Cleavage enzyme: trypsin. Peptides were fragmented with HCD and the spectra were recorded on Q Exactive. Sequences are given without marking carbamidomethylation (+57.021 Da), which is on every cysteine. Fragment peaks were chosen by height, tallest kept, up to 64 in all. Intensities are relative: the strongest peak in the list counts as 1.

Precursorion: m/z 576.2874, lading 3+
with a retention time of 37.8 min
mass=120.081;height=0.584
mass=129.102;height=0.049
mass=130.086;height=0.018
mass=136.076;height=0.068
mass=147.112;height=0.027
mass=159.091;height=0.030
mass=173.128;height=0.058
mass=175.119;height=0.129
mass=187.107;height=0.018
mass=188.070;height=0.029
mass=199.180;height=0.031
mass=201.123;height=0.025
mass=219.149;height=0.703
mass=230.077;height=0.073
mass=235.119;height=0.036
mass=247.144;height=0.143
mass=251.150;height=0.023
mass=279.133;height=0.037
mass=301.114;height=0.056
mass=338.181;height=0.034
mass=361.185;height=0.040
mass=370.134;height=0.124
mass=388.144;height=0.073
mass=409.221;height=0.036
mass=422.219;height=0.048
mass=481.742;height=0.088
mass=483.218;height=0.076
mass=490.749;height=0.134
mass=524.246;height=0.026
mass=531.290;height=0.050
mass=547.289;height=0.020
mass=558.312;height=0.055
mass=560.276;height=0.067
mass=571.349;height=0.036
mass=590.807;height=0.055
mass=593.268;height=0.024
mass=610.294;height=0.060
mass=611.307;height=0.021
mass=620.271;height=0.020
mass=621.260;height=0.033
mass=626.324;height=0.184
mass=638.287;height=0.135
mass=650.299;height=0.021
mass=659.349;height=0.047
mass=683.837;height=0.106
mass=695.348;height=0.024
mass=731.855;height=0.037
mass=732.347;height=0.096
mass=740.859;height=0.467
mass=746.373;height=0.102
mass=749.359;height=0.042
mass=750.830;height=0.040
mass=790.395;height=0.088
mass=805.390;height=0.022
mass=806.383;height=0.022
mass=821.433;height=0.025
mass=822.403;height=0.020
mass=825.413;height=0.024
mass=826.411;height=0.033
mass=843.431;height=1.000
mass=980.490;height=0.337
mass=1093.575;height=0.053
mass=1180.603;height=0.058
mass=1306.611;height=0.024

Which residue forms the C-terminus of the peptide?
Arginine (R).

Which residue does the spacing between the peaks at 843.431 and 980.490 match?
Peak-to-peak difference 137.059; matches histidine (H), residue mass 137.059.

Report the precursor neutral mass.
1725.840 Da. Working: subtract the proton mass 1.00728 from the m/z, then multiply by 3.

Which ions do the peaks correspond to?
imm. F (120.081); internal SI-CO (173.128); y1 (175.119); internal SI (201.123); a2 (219.149); internal ND (230.077); internal HP (235.119); b2 (247.144); internal IH (251.150); internal NDA (301.114); internal SIH (338.181); b3 (361.185); internal NDAS (388.144); internal ASIH (409.221); y8^2 (422.219); y9-H2O^2 (481.742); y9^2 (490.749); y5 (531.290); y10^2 (547.289); y11^2 (590.807); y12^2 (626.324); y6 (659.349); b13^2 (683.837); y14-H2O^2 (731.855); y14-NH3^2 (732.347); y14^2 (740.859); y7 (746.373); y15^2 (790.395); y8-H2O (825.413); y8-NH3 (826.411); y8 (843.431); y9 (980.490); y10 (1093.575); y11 (1180.603)

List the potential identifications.
FVNDASIHPSQGIADR, probability 99%

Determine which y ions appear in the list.
y1, y5, y6, y7, y8, y9, y10, y11, y12, y14 and y15.